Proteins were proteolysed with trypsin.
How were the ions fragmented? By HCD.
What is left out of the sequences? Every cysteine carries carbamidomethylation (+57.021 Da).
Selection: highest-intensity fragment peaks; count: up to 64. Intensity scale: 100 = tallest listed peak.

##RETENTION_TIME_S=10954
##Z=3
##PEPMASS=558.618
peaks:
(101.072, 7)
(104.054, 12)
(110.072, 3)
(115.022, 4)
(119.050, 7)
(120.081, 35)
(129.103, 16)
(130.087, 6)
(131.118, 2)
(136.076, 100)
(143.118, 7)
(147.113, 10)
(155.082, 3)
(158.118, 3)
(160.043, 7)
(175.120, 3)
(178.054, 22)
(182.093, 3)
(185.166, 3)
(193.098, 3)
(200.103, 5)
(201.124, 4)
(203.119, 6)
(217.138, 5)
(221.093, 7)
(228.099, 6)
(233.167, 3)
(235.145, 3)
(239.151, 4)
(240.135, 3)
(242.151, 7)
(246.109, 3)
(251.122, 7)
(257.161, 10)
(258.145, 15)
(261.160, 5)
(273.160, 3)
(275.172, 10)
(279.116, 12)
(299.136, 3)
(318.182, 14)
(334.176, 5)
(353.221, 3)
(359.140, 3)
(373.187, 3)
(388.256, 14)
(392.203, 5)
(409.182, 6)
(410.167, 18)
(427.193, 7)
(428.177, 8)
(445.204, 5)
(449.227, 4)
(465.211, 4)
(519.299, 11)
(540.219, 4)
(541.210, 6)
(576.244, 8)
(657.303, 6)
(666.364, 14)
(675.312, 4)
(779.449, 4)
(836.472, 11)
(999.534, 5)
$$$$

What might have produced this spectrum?
* QASGTMVYGLFMLQK (99%)

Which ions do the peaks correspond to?
136.076 [imm Y], 120.081 [imm F], 129.103 [y1-H2O], 258.145 [y2-NH3], 388.256 [y3], 666.364 [y5], 318.182 [internal GLF], 279.116 [internal FM], 104.054 [imm M], 836.472 [y7], 519.299 [y4], 147.113 [y1], 275.172 [y2], 257.161 [y2-H2O], 576.244 [b6], 428.177 [b5-NH3], 242.151 [internal LQ], 221.093 [internal YG], 251.122 [internal FM-CO], 427.193 [b5-H2O], 101.072 [a1], 130.087 [y1-NH3], 657.303 [b7-H2O], 228.099 [internal SGT-H2O], 261.160 [internal LF], 999.534 [y8], 445.204 [b5], 200.103 [b2], 392.203 [internal LFM], 334.176 [internal YGL], 779.449 [y6], 675.312 [b7], 233.167 [internal LF-CO], 182.093 [b2-H2O], 246.109 [internal SGT], 193.098 [internal YG-CO]